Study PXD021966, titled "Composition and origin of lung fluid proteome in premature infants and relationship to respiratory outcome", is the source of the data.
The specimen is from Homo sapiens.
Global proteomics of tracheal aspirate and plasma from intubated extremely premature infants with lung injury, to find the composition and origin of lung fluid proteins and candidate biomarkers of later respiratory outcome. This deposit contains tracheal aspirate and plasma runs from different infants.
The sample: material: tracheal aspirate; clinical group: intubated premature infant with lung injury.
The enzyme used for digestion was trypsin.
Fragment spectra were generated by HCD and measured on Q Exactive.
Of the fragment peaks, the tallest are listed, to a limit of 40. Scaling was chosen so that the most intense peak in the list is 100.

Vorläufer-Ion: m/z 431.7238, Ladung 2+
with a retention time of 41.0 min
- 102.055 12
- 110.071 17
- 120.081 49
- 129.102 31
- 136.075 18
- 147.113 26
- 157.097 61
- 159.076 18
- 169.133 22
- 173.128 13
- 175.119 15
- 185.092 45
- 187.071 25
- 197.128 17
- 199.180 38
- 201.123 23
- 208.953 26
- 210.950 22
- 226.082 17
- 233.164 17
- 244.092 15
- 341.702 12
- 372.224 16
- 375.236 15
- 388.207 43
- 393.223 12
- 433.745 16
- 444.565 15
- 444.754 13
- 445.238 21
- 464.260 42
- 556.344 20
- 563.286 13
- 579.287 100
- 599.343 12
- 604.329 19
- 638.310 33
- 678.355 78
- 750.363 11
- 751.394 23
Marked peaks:
mz,ion
120.081,immonium F
157.097,a2
159.076,int. DA-CO
169.133,int. PV-CO
175.119,y1
185.092,b2
187.071,int. DA
197.128,int. PV
388.207,y7++
393.223,y3
464.260,y4
579.287,y5
678.355,y6
Peptide call: SPVDAAFR (very high)
Modifications: none | Theoretical neutral mass: 861.4345 Da | Mass error: -1.6 ppm | Explained intensity: 51% | Cleavages seen: 6 of 7 | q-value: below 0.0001 | Taxon: Homo sapiens | Specificity: one end was not made by the enzyme | Order taken from the database: A6-F7